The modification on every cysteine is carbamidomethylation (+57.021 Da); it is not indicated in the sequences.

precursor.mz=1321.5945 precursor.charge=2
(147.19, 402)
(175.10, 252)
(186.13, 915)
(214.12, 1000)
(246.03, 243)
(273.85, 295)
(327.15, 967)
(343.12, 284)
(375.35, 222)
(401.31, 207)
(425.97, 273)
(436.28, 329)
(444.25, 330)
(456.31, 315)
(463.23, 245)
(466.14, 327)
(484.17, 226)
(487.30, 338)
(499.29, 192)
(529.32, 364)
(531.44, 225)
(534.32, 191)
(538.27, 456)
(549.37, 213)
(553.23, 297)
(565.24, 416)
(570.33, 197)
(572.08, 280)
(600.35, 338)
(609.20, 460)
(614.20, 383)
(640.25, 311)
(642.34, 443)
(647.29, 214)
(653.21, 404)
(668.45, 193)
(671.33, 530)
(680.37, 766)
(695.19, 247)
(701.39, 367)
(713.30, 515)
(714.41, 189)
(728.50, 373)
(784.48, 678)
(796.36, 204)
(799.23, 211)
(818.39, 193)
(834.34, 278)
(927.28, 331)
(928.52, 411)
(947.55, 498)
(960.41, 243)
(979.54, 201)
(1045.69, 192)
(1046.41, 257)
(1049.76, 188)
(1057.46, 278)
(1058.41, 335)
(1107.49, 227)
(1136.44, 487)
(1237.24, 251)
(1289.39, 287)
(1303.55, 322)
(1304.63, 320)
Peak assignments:
y1: 147.19
a2: 186.13
b2: 214.12
b3: 327.15
y3: 436.28
b4: 487.30
y4: 565.24
b5-H2O: 570.33
a6: 647.29
y5: 728.50
y6: 799.23
y7: 928.52
y9: 1136.44
Proposed sequence: NVLCTSNPYESQLHAEAYEW(+31.99)AK [probable, 85%]
Modifications: dioxidation on W20 | Elemental formula: C115H168N30O40S | Theoretical neutral mass: 2641.1755 Da | Error: -0.4 ppm | Explained intensity: 28% | Cleavages seen: 10 of 21 | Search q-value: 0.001 | Observed mass: 2641.174 Da | Residues the ladder does not order: N1-V2, T5-L13, H14-A15, W20-A21

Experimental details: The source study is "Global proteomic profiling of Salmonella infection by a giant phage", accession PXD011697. This one is from Salmonella phage SPN3US. Conditions of this sample: material: cells; medium: M9CA medium with glucose. The proteins underwent trypsin digestion. Data acquired on Orbitrap Fusion Lumos. Expect fragment mass errors of up to 0.5 m/z.